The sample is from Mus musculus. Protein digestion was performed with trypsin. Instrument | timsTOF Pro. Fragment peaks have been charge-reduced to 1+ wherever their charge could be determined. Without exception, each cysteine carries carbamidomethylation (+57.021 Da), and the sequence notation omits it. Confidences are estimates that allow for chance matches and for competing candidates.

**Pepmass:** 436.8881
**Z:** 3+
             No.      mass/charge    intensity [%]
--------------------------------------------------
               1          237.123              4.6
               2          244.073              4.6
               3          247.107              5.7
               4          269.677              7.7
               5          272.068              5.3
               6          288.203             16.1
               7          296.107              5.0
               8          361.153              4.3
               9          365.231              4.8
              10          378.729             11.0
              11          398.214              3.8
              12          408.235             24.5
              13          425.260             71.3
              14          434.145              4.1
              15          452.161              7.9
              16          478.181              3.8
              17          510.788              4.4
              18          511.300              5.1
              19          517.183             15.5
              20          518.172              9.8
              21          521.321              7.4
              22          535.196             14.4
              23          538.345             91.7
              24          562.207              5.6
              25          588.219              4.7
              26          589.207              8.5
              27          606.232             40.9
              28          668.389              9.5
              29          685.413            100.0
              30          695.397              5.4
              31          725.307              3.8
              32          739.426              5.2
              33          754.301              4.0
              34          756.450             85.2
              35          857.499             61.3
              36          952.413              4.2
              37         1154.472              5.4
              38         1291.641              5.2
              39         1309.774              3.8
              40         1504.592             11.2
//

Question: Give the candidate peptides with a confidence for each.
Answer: {"QCYTAFLHLR": 0.99}

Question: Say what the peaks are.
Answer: [(269.68, "y4++"), (272.07, "b2-NH3+"), (288.20, "y2+"), (378.73, "y6++"), (408.24, "y3-NH3+"), (425.26, "y3+"), (434.15, "b3-H2O+"), (452.16, "b3+"), (510.79, "y8++"), (511.30, "FLHL internal"), (521.32, "y4-NH3+"), (535.20, "b4-H2O+"), (538.35, "y4+"), (606.23, "b5-H2O+"), (668.39, "y5-NH3+"), (685.41, "y5+"), (739.43, "y6-NH3+"), (756.45, "y6+"), (857.50, "y7+")]

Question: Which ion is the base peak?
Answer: The peak at m/z 685.413 belongs to y5+, i.e. the last 5 residues (FLHLR), charge 1+.

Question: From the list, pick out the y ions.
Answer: y2, y3, y4, y5, y6, y7 and y8.

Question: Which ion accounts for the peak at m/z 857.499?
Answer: Ion y7+ is the peak at m/z 857.499: the last 7 residues (TAFLHLR), charge 1+.

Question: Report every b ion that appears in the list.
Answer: b3.